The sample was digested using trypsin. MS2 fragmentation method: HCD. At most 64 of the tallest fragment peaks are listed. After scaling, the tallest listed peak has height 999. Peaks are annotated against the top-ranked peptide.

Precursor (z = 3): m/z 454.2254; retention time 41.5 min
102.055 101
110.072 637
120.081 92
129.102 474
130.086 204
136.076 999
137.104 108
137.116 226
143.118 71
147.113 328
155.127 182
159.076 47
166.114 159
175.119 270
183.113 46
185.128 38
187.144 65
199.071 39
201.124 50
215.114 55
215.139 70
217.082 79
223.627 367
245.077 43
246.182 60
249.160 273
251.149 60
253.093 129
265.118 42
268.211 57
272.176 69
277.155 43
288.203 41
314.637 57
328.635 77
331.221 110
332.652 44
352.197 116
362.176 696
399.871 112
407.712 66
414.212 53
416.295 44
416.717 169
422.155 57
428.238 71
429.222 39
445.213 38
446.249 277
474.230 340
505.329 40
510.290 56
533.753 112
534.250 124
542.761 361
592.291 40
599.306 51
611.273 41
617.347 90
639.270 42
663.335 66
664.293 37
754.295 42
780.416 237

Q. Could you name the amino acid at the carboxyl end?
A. Arginine, symbol R.

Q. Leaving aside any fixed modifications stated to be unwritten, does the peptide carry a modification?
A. Yes, modified as follows: deamidation on N9.

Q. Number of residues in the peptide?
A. Peptide length = 11 residues.

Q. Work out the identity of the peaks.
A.
m/z 175.119: y1 +R
m/z 331.221: y2 +R
m/z 166.114: y2^2
m/z 446.249: y3 +N[Deamidated]
m/z 223.627: y3^2
m/z 352.197: y6^2 +SGL
m/z 416.717: y7^2 +E
m/z 474.230: y8^2 +D
m/z 542.761: y9^2 +H
m/z 362.176: y9^3
m/z 599.306: y10^2 +L
m/z 399.871: y10^3
m/z 277.155: b2 +YL
m/z 414.212: b3 +H
m/z 428.238: y3-H2O
m/z 429.222: y3-NH3
m/z 215.114: y3-NH3^2
m/z 407.712: y7-H2O^2
m/z 533.753: y9-H2O^2
m/z 534.250: y9-NH3^2
m/z 249.160: a2
m/z 199.071: ES-H2O internal
m/z 217.082: ES internal
m/z 245.077: DE internal
m/z 251.149: LH internal
m/z 253.093: HD internal
m/z 102.055: immonium E
m/z 110.072: immonium H
m/z 136.076: immonium Y

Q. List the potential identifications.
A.
  YLHDESGLN[Deamidated]RR (99%)